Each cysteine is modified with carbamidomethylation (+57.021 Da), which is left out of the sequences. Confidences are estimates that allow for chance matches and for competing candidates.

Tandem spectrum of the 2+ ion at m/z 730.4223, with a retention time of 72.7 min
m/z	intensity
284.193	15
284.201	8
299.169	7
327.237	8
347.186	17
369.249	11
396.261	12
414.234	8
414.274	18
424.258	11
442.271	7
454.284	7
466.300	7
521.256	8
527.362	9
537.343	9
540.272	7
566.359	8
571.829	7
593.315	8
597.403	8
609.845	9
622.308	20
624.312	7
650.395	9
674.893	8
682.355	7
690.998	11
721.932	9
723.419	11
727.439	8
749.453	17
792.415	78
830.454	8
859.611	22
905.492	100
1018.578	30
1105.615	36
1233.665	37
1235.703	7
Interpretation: LLGASIIGLTSSAEK, confident
Monoisotopic mass: 1458.8294 Da; Mass error: +0.5 ppm; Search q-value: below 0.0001; Source protein: Alcohol dehydrogenase, zinc-binding domain protein (Fjoh_0277, A5FNA0); Taxon: Flavobacterium johnsoniae; Measured neutral mass: 1458.830 Da
Peak identities: y3 = 347.186, y5 = 521.256, y6 = 622.308, y8 = 792.415, y9 = 905.492, y10 = 1018.578, y11 = 1105.615, y13 = 1233.665, b3 = 284.193, b5 = 442.271, b5-H2O = 424.258, b6-H2O = 537.343, a5 = 414.274

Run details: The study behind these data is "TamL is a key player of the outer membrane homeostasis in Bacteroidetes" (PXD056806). The sample derives from Flavobacterium johnsoniae. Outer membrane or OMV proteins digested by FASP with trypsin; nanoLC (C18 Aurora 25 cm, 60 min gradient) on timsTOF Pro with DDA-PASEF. Sample details: medium: CYE medium. The digestion used trypsin. The measurements were made on timsTOF Pro.